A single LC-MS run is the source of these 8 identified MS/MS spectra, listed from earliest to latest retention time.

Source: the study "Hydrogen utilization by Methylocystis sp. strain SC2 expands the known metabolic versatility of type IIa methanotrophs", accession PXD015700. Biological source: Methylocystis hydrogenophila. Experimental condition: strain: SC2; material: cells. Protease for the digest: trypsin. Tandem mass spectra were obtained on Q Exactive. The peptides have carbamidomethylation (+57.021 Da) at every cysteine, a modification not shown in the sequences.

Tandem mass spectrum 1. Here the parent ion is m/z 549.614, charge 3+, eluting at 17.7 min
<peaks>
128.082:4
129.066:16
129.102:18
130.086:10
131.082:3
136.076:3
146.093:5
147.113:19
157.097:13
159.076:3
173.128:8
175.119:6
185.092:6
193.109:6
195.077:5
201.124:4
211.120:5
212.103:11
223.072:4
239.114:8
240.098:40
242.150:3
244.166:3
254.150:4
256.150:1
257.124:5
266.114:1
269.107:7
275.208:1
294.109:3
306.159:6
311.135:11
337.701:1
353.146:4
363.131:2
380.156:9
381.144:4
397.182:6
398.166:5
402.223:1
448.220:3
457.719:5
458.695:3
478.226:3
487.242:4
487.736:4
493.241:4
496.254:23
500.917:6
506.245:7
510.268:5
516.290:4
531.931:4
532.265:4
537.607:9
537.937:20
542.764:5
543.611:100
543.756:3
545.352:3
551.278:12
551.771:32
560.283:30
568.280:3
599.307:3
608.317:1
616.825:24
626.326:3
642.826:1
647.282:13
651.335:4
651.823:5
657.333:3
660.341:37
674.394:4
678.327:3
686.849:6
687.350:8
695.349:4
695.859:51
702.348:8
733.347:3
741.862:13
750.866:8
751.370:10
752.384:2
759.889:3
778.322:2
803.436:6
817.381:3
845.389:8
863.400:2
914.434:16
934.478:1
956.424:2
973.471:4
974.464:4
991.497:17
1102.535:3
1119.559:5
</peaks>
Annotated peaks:
147.113,y1 +K
275.208,y2 +K
545.352,y4 +RN
674.394,y5 +E
337.701,y5^2
803.436,y6 +E
402.223,y6^2
934.478,y7 +M
991.497,y8 +G
496.254,y8^2
1119.559,y9 +Q
560.283,y9^2
616.825,y10^2 +I
660.341,y11^2 +S
695.859,y12^2 +A
759.889,y13^2 +Q
257.124,b2 +QQ
750.866,b13^2
129.102,y1-H2O
130.086,y1-NH3
974.464,y8-NH3
487.736,y8-NH3^2
1102.535,y9-NH3
551.278,y9-H2O^2
551.771,y9-NH3^2
608.317,y10-NH3^2
651.335,y11-H2O^2
651.823,y11-NH3^2
686.849,y12-H2O^2
687.350,y12-NH3^2
751.370,y13-NH3^2
239.114,b2-H2O
240.098,b2-NH3
311.135,b3-NH3
397.182,b4-H2O
398.166,b4-NH3
510.268,b5-H2O
695.349,b7-H2O
956.424,b9-NH3
741.862,b13-H2O^2
543.611,p-H2O^3
131.082,int. AS-CO
159.076,int. AS
173.128,int. SI-CO
201.124,int. SI
242.150,int. IQ
Top hit: QQASIQGMEERNKK
Match confidence: 0.99
Lower-ranked matches: none close
Explained intensity: 67%

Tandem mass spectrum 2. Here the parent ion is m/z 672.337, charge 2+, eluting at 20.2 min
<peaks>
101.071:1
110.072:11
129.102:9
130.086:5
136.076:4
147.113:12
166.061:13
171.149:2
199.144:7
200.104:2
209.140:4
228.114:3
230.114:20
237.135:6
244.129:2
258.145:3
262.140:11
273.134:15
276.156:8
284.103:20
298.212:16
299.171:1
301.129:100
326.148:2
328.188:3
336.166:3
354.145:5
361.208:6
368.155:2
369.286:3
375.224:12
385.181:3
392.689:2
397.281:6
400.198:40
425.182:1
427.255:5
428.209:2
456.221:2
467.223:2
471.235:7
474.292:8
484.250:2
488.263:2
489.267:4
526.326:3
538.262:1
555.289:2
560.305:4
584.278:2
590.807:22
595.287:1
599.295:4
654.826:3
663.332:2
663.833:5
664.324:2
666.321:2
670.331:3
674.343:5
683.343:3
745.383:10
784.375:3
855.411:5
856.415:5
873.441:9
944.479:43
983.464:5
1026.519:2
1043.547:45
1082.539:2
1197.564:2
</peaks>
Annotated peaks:
147.113,y1 +K
262.140,y2 +D
361.208,y3 +V
489.267,y4 +Q
560.305,y5 +A
674.343,y6 +N
745.383,y7 +A
873.441,y8 +Q
944.479,y9 +A
1043.547,y10 +V
590.807,y11^2 +H
301.129,b2 +YH
400.198,b3 +V
471.235,b4 +A
599.295,b5 +Q
670.331,b6 +A
784.375,b7 +N
392.689,b7^2
855.411,b8 +A
428.209,b8^2
983.464,b9 +Q
1082.539,b10 +V
1197.564,b11 +D
129.102,y1-H2O
130.086,y1-NH3
244.129,y2-H2O
856.415,y8-NH3
1026.519,y10-NH3
273.134,a2
663.332,p-H2O^2
200.104,int. AQ
209.140,int. HV-CO
237.135,int. HV
299.171,int. VAQ
385.181,int. AQAN
101.071,immonium Q
110.072,immonium H
136.076,immonium Y
Top hit: YHVAQANAQVDK
Match confidence: 0.99
Lower-ranked matches: none close
Explained intensity: 71%

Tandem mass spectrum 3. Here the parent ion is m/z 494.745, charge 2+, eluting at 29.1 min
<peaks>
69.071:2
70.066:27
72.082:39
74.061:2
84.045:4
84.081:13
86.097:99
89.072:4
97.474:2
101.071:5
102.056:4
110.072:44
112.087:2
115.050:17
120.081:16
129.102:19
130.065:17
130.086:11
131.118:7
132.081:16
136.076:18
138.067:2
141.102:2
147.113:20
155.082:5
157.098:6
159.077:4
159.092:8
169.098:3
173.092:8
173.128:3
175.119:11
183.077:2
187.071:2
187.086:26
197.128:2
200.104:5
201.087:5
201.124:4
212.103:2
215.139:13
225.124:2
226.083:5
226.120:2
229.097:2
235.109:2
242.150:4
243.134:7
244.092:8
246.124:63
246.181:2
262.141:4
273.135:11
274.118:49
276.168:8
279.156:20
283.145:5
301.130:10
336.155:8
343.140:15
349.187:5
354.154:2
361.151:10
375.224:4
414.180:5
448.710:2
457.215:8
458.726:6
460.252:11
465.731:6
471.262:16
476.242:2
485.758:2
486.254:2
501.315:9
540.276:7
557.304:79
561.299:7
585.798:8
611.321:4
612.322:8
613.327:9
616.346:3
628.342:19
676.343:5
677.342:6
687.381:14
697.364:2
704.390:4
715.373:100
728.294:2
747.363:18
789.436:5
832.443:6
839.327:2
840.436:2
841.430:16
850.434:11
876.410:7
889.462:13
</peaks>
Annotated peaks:
175.119,y1 +R
276.168,y2 +T
460.252,y4 +PS
557.304,y5 +P
279.156,y5^2
628.342,y6 +A
715.373,y7 +S
274.118,b2 +SW
361.151,b3 +S
540.276,y5-NH3
611.321,y6-NH3
697.364,y7-H2O
349.187,y7-H2O^2
343.140,b3-H2O
414.180,b4-H2O
246.124,a2
70.066,immonium P
74.061,immonium T
112.087,immonium R-NH3
159.092,immonium W
Top hit: SWSAPPSTR
Match confidence: 0.99
Lower-ranked matches: none close
Explained intensity: 38%

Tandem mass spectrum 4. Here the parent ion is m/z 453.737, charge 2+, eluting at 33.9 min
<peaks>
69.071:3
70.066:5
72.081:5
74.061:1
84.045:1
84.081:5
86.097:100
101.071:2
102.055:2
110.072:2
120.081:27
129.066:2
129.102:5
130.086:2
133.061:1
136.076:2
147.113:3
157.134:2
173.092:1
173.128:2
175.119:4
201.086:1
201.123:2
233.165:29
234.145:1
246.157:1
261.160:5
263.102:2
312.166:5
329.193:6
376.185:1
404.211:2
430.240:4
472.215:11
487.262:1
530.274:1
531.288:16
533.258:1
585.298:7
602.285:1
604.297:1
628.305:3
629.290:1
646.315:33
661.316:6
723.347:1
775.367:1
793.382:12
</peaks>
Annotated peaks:
175.119,y1 +R
329.193,y3 +PG
430.240,y4 +T
531.288,y5 +T
646.315,y6 +D
793.382,y7 +F
261.160,b2 +IF
376.185,b3 +D
312.166,y3-NH3
628.305,y6-H2O
629.290,y6-NH3
775.367,y7-H2O
233.165,a2
263.102,int. FD
70.066,immonium P
74.061,immonium T
86.097,immonium L/I
120.081,immonium F
Top hit: IFDTTPGR
Match confidence: 0.99
Lower-ranked matches: none close
Explained intensity: 77%

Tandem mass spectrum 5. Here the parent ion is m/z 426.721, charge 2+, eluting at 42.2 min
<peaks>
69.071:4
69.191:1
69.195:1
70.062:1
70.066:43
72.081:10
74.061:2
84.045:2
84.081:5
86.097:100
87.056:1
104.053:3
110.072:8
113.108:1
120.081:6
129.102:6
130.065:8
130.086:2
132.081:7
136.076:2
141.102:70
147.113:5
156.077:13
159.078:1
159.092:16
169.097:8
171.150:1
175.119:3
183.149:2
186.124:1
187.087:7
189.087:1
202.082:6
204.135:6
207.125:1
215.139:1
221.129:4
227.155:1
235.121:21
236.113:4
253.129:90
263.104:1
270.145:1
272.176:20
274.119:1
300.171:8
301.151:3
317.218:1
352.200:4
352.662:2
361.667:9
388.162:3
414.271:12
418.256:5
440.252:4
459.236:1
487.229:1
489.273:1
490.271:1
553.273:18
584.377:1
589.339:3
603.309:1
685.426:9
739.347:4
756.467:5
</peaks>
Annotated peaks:
156.077,y1 +H
253.129,y2 +P
352.200,y3 +V
553.273,y5 +SN
739.347,y6 +W
300.171,b2 +IW
235.121,y2-H2O
361.667,y6-NH3^2
272.176,a2
202.082,int. SN
274.119,int. WS
301.151,int. SNV
388.162,int. WSN
487.229,int. WSNV
70.066,immonium P
72.081,immonium V
86.097,immonium L/I
87.056,immonium N
110.072,immonium H
159.092,immonium W
Top hit: IWSNVPH
Match confidence: 0.90
Lower-ranked matches: none close
Explained intensity: 63%

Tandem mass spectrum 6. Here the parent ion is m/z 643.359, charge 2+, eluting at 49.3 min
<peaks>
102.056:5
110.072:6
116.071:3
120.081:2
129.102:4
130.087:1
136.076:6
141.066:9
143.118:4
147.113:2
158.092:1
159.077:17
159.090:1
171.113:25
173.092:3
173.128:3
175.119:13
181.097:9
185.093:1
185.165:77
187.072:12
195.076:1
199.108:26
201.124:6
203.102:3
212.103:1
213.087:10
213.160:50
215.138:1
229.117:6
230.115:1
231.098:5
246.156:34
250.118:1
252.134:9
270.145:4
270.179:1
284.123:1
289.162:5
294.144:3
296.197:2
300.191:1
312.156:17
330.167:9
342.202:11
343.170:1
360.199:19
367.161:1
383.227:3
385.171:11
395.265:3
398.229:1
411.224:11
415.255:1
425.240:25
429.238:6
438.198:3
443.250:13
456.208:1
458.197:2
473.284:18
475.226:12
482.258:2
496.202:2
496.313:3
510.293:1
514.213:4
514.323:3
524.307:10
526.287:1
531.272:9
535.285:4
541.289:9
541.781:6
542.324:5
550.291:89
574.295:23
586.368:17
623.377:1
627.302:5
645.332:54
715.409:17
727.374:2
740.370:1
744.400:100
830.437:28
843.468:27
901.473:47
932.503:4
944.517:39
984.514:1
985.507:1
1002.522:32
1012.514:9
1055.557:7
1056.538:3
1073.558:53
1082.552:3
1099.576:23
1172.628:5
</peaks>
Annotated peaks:
175.119,y1 +R
246.156,y2 +A
475.226,y4 +ND
574.295,y5 +V
645.332,y6 +A
744.400,y7 +V
843.468,y8 +V
944.517,y9 +T
1073.558,y10 +E
1172.628,y11 +V
213.160,b2 +IV
342.202,b3 +E
443.250,b4 +T
542.324,b5 +V
158.092,y1-NH3
343.170,y3-H2O
458.197,y4-NH3
727.374,y7-NH3
1055.557,y10-H2O
1056.538,y10-NH3
425.240,b4-H2O
524.307,b5-H2O
623.377,b6-H2O
185.165,a2
415.255,a4
514.323,a5
143.118,int. VA-CO
171.113,int. VA
173.128,int. TV-CO
201.124,int. TV
203.102,int. ET-CO
213.087,int. ET-H2O
229.117,int. VE
231.098,int. ET
300.191,int. TVV
312.156,int. VET-H2O
330.167,int. VET
429.238,int. VETV
102.056,immonium E
Top hit: IVETVVAVNDAR
Match confidence: 0.95
Lower-ranked matches: none close
Explained intensity: 56%
Likely also present: GEPTADELIANR, charge 2, m/z 643.32; its peaks: b2 187.072, b3 284.123, y2 289.162, y3 360.199, b4 385.171, b5 456.208, y4 473.284, y5 586.368, y6 715.409, y7 830.437, y8 901.473, y9 1002.522, y10 1099.576

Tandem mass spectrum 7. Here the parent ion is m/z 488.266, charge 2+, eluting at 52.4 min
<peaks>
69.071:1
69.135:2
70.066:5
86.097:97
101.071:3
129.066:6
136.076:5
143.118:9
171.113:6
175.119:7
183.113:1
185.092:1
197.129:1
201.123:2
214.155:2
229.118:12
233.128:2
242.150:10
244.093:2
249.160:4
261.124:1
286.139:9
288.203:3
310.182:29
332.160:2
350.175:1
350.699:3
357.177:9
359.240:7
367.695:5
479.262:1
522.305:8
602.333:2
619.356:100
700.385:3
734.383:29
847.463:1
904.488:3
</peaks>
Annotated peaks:
175.119,y1 +R
288.203,y2 +I
359.240,y3 +A
522.305,y4 +Y
619.356,y5 +P
310.182,y5^2
734.383,y6 +D
367.695,y6^2
847.463,y7 +I
904.488,y8 +G
129.066,b2 +AG
242.150,b3 +I
357.177,b4 +D
602.333,y5-NH3
101.071,a2
214.155,a3
479.262,p-H2O^2
143.118,int. GI-CO
171.113,int. GI
201.123,int. ID-CO
229.118,int. ID
233.128,int. PY-CO
261.124,int. PY
286.139,int. GID
332.160,int. PYA
70.066,immonium P
86.097,immonium L/I
136.076,immonium Y
Top hit: AGIDPYAIR
Match confidence: 0.99
Lower-ranked matches: none close
Explained intensity: 95%

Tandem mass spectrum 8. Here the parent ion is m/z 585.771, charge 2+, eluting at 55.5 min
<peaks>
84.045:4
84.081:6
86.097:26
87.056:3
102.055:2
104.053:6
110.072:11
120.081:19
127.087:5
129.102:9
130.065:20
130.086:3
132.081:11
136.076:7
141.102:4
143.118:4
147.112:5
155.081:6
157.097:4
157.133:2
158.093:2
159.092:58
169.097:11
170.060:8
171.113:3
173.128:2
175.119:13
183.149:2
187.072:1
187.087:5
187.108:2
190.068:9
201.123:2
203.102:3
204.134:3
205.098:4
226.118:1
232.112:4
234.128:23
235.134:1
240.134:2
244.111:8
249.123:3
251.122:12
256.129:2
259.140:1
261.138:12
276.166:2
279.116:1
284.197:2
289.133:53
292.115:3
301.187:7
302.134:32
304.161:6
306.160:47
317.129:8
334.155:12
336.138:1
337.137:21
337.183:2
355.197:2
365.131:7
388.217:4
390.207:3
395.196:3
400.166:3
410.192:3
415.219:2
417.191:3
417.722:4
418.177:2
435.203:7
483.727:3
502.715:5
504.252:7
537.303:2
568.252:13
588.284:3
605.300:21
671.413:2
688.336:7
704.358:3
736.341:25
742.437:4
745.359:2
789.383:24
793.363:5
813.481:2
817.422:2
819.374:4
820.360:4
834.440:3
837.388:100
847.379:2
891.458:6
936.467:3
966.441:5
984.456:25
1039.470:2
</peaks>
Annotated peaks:
175.119,y1 +R
276.166,y2 +T
390.207,y3 +N
504.252,y4 +N
605.300,y5 +T
736.341,y6 +M
837.388,y7 +T
984.456,y8 +F
334.155,b2 +WF
435.203,b3 +T
158.093,y1-NH3
259.140,y2-NH3
819.374,y7-H2O
820.360,y7-NH3
410.192,y7-H2O^2
966.441,y8-H2O
483.727,y8-H2O^2
417.191,b3-H2O
306.160,a2
249.123,int. FT
87.056,immonium N
104.053,immonium M
120.081,immonium F
159.092,immonium W
Top hit: WFTMTNNTR
Match confidence: 0.99
Lower-ranked matches: none close
Explained intensity: 43%